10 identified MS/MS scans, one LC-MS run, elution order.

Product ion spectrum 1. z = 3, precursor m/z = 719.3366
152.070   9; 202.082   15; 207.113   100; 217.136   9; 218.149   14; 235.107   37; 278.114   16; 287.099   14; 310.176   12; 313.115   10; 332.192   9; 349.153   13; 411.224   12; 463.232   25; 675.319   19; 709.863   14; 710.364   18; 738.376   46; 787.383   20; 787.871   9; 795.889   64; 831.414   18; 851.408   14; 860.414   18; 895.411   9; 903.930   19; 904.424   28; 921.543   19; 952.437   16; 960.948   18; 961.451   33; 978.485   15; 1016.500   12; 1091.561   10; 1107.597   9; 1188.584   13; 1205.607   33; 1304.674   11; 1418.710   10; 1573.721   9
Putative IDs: {"AYNSEN(+0.98)GNVNLFRPDMNAK picked at isotope +1": "90%"}
Modified residues: deamidation on N6 | Molecular formula: C91H139N27O32S | Explained intensity: 87% | Bond coverage: 15 of 18 | Precursor neutral mass: 2154.988 Da (M+1 peak)
Matched peaks: 202.082 [int. NS], 207.113 [a2], 218.149 [y2], 235.107 [b2], 278.114 [int. YN], 287.099 [int. N(+0.98)GN], 332.192 [y3], 349.153 [b3], 463.232 [y4], 675.319 [y6], 709.863 [y12^2], 710.364 [y12^2 13C], 738.376 [y13^2], 787.383 [y14-17^2], 795.889 [y14^2], 831.414 [y7], 851.408 [y15-18^2], 860.414 [y15^2], 895.411 [y16-17^2], 903.930 [y16^2], 904.424 [y16^2 13C], 952.437 [y17-17^2], 960.948 [y17^2], 961.451 [y8-17], 978.485 [y8], 1091.561 [y9], 1188.584 [y10-17], 1205.607 [y10], 1304.674 [y11], 1418.710 [y12], 1573.721 [y14-17]

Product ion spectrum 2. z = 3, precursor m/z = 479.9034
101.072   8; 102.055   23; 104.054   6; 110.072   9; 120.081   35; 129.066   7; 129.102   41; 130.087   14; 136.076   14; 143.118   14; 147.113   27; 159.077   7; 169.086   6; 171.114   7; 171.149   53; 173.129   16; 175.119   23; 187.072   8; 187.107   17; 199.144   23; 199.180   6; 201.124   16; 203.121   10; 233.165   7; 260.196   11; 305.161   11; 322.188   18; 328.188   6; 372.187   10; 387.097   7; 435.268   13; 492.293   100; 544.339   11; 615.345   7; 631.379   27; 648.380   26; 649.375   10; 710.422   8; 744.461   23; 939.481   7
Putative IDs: {"VVEC(+57.02)DGEGVGLFR picked at isotope +1": "99%"}
Modified residues: carbamidomethylation on C4 | Molecular formula: C61H97N17O21S | Explained intensity: 53% | Bond coverage: 7 of 12 | Precursor neutral mass: 1436.688 Da (M+1 peak)
Matched peaks: 102.055 [imm E], 120.081 [imm F], 143.118 [int. GL-28], 159.077 [int. GE-28], 171.114 [int. GL], 171.149 [a2], 175.119 [y1], 187.072 [int. GE], 199.144 [b2], 305.161 [y2-17], 322.188 [y2], 328.188 [b3], 435.268 [y3], 492.293 [y4], 648.380 [y6]

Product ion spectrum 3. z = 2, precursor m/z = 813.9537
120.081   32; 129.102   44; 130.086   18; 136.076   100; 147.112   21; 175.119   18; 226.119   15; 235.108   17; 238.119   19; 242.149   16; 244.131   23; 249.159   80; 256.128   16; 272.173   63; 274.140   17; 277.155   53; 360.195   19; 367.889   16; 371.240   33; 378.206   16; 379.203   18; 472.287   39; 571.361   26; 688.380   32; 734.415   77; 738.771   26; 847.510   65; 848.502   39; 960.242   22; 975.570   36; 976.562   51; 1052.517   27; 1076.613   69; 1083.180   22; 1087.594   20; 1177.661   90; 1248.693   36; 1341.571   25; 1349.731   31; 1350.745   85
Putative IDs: {"LYTATTQLYVTVPR picked at isotope +1": "99%"}
Modified residues: none | Molecular formula: C75H120N18O22 | Explained intensity: 67% | Bond coverage: 12 of 13 | Precursor neutral mass: 1625.893 Da (M+1 peak)
Matched peaks: 136.076 [imm Y], 175.119 [y1], 242.149 [int. QL], 249.159 [a2], 256.128 [int. TAT-18], 272.173 [y2], 274.140 [int. TAT], 277.155 [b2], 360.195 [b3-18], 371.240 [y3], 378.206 [b3], 472.287 [y4], 571.361 [y5], 734.415 [y6], 847.510 [y7], 975.570 [y8], 1076.613 [y9], 1177.661 [y10], 1248.693 [y11], 1349.731 [y12], 1350.745 [y12 13C]

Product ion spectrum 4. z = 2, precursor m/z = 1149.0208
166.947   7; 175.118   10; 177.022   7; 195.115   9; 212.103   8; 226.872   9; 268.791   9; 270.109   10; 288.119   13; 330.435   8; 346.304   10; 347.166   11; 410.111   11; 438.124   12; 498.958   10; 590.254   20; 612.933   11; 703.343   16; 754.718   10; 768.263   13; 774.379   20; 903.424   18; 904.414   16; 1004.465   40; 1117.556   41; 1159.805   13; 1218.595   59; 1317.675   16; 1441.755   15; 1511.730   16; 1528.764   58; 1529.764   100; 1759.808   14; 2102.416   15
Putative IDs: {"ASEYSDDPNVTLTEALNEGDR picked at isotope +1": "98%"}
Modified residues: none | Molecular formula: C94H146N26O41 | Explained intensity: 72% | Bond coverage: 12 of 20 | Precursor neutral mass: 2296.027 Da (M+1 peak)
Matched peaks: 175.118 [y1], 212.103 [int. PN], 270.109 [b3-18], 288.119 [b3], 347.166 [y3], 590.254 [y5], 703.343 [y6], 768.263 [b7], 774.379 [y7], 903.424 [y8], 1004.465 [y9], 1117.556 [y10], 1218.595 [y11], 1317.675 [y12], 1511.730 [y14-17], 1528.764 [y14], 1529.764 [y14 13C]

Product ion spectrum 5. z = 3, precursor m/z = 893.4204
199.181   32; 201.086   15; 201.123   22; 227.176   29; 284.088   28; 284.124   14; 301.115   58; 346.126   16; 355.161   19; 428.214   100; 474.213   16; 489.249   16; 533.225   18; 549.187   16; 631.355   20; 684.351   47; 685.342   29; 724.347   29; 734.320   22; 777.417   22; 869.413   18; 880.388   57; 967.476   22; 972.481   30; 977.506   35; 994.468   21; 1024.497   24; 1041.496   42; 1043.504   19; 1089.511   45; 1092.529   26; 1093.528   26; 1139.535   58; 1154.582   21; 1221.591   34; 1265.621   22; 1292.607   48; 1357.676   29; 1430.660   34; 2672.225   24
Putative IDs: {"GNEVTEDVFEKHAEVIFDEAENR picked at isotope +1": "90%"}
Modified residues: none | Molecular formula: C115H173N31O43 | Explained intensity: 32% | Bond coverage: 8 of 22 | Precursor neutral mass: 2677.239 Da (M+1 peak)
Matched peaks: 284.088 [b3-17], 301.115 [b3], 346.126 [int. TED], 489.249 [y4], 880.388 [y7], 1024.497 [y17^2], 1092.529 [y9], 1093.528 [y9 13C], 1139.535 [y19^2], 1221.591 [y10], 1292.607 [y11]

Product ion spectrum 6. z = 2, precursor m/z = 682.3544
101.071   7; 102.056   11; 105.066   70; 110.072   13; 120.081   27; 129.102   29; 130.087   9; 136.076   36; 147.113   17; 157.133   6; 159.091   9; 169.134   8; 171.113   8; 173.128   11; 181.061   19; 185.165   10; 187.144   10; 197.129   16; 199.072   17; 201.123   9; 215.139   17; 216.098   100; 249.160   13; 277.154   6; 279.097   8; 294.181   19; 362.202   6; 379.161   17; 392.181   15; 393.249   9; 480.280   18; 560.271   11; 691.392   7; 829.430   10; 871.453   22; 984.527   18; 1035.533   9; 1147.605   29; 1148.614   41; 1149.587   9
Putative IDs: {"SQYIDYLSVFK picked at isotope +1": "99%"}
Modified residues: none | Molecular formula: C65H95N13O19 | Explained intensity: 61% | Bond coverage: 7 of 10 | Precursor neutral mass: 1362.694 Da (M+1 peak)
Matched peaks: 101.071 [imm Q], 120.081 [imm F], 129.102 [y1-18], 130.087 [y1-17], 136.076 [imm Y], 147.113 [y1], 173.128 [int. LS-28], 199.072 [b2-17], 201.123 [int. LS], 216.098 [b2], 277.154 [y2-17], 279.097 [int. DY], 294.181 [y2], 379.161 [b3], 392.181 [int. YID], 393.249 [y3], 480.280 [y4], 871.453 [y7], 1147.605 [y9], 1148.614 [y9 13C]

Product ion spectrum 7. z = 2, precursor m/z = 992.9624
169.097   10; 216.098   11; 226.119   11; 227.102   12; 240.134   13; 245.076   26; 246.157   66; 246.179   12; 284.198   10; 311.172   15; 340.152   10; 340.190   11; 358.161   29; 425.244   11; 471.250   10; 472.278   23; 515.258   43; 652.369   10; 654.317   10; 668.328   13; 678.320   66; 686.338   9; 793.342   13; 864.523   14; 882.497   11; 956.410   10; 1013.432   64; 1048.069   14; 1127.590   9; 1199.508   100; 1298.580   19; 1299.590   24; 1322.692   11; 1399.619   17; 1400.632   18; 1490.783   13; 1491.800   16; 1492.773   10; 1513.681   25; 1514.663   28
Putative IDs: {"EDLLNTVWGYDYPGDAR picked at isotope +1": "99%"}
Modified residues: none | Molecular formula: C89H126N22O30 | Explained intensity: 68% | Bond coverage: 12 of 16 | Precursor neutral mass: 1983.910 Da (M+1 peak)
Matched peaks: 216.098 [int. NT], 245.076 [b2], 246.157 [y2], 340.152 [b3-18], 358.161 [b3], 471.250 [b4], 515.258 [y5], 668.328 [b6-18], 678.320 [y6], 686.338 [b6], 793.342 [y7], 956.410 [y8], 1013.432 [y9], 1199.508 [y10], 1298.580 [y11], 1299.590 [y11 13C], 1399.619 [y12], 1400.632 [y12 13C], 1513.681 [y13]

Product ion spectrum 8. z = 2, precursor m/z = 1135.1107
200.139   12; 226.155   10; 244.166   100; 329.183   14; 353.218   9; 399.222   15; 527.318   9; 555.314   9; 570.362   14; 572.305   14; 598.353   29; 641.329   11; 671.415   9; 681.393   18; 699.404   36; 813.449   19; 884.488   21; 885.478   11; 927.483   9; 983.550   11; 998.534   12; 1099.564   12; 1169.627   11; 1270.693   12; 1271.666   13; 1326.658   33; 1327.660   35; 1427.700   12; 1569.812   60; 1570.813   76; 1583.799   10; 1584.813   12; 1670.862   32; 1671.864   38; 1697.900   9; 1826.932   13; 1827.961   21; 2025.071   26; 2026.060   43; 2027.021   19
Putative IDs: {"AKELGVTPMATWVAGALGGVDPK picked at isotope +1": "99%"}
Modified residues: none | Molecular formula: C102H166N26O30S | Explained intensity: 79% | Bond coverage: 15 of 22 | Precursor neutral mass: 2268.207 Da (M+1 peak)
Matched peaks: 200.139 [b2], 226.155 [y2-18], 244.166 [y2], 329.183 [b3], 399.222 [int. ELGV], 570.362 [a6], 572.305 [y6], 598.353 [b6], 681.393 [b7-18], 699.404 [b7], 813.449 [y9], 884.488 [y10], 885.478 [y18^2], 927.483 [b9], 983.550 [y11], 998.534 [b10], 1099.564 [b11], 1169.627 [y12], 1270.693 [y13], 1569.812 [y16], 1570.813 [y16 13C], 1583.799 [b16], 1584.813 [b16 13C], 1670.862 [y17], 1671.864 [y17 13C], 1826.932 [y19], 2025.071 [b21], 2026.060 [b21 13C]

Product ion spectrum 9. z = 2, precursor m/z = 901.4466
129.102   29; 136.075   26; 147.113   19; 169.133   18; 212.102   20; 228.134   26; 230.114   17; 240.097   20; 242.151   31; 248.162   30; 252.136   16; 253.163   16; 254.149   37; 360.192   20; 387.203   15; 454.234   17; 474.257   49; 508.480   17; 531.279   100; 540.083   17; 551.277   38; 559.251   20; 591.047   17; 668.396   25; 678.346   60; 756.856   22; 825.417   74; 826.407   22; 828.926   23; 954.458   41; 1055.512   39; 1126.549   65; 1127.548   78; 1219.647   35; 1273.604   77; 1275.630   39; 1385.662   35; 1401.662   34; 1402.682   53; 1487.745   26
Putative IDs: {"GTLQQFATEFFGPETK picked at isotope +1": "99%"}
Modified residues: none | Molecular formula: C83H121N19O26 | Explained intensity: 58% | Bond coverage: 11 of 15 | Precursor neutral mass: 1800.879 Da (M+1 peak)
Matched peaks: 129.102 [y1-18], 147.113 [y1], 242.151 [int. LQ], 248.162 [y2], 254.149 [b3-18], 474.257 [y4], 531.279 [y5], 678.346 [y6], 756.856 [y13-17^2], 825.417 [y7], 954.458 [y8], 1055.512 [y9], 1126.549 [y10], 1127.548 [y10 13C], 1273.604 [y11], 1401.662 [y12]

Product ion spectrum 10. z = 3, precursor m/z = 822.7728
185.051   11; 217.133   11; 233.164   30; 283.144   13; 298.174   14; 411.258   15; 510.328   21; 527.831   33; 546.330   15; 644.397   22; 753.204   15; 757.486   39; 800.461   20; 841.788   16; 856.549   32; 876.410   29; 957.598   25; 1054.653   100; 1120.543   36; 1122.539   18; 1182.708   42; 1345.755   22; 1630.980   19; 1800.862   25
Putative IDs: {"FLGNESIDPFYGAPTVIVVLADK picked at isotope +1": "90%"}
Modified residues: none | Molecular formula: C116H177N25O34 | Explained intensity: 74% | Bond coverage: 8 of 22 | Precursor neutral mass: 2465.297 Da (M+1 peak)
Matched peaks: 233.164 [a2], 298.174 [int. PTV], 411.258 [int. PTVI], 510.328 [int. PTVIV], 527.831 [y10^2], 644.397 [y6], 757.486 [y7], 856.549 [y8], 876.410 [b8], 957.598 [y9], 1054.653 [y10], 1120.543 [b10], 1182.708 [y12], 1345.755 [y13]

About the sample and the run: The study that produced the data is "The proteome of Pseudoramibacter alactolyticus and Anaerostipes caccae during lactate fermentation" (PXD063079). Species listed for the study: Anaerostipes caccae and Pseudoramibacter alactolyticus. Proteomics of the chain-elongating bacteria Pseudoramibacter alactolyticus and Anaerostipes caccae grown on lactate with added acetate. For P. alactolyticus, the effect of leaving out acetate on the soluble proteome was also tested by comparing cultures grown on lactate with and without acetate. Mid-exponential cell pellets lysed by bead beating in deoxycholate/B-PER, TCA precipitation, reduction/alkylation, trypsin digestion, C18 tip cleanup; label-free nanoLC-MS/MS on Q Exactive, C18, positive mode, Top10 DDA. The sample: material: cells; time: mid-exponential phase. Cleaved with trypsin. Instrument: Q Exactive, HCD.